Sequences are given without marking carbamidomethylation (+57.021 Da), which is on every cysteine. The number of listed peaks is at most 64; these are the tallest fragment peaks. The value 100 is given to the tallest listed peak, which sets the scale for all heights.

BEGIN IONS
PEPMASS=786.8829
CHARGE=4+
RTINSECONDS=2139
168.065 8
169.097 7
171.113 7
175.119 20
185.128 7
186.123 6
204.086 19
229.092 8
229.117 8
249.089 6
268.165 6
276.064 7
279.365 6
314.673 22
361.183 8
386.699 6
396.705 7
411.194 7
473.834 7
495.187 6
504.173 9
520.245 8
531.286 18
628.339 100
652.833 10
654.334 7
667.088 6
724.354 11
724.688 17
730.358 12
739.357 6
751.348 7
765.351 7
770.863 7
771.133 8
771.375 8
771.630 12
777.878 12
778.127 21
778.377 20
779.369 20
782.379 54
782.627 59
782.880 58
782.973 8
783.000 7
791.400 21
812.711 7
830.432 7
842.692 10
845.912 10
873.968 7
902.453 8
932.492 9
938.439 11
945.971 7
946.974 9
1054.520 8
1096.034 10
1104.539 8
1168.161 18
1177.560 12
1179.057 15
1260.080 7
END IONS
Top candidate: CDIDIRKDLYANNVLSGGTTM[Oxidation]YPGIADR [strong, 90%]
Modified residues: oxidation on M21; Calculated mass: 3143.5016 Da; Precursor error: +0.3 ppm; Matched intensity: 56%; Bond coverage: 13 of 27; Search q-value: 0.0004; Residues the ladder does not order: C1-D2, I3-D4, I5-N12, N13-V14, G17-T19, G24-I25, A26-D27
Interpreted peaks:
mz,ion
171.113,int(GI)
175.119,y1
185.128,int(IA)
229.092,int(NN)
229.117,int(DI)
249.089,int(TM[Oxidation])
268.165,int(PGI)
276.064,b2
314.673,y6++
361.183,y3
504.173,b4
520.245,y9++
531.286,y5
628.339,y6
730.358,b12-H2O++
739.357,b12++
782.379,p-H2O++++
782.627,p-NH3++++
782.880,p-NH3++++ iso1
791.400,y7
845.912,b14++
902.453,b15++
938.439,y8
945.971,b16++
1177.560,b21++

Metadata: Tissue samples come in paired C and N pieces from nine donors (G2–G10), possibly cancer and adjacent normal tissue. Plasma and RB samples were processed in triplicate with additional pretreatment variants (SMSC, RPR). Protein digestion was performed with trypsin. For these spectra the fragmentation method was HCD.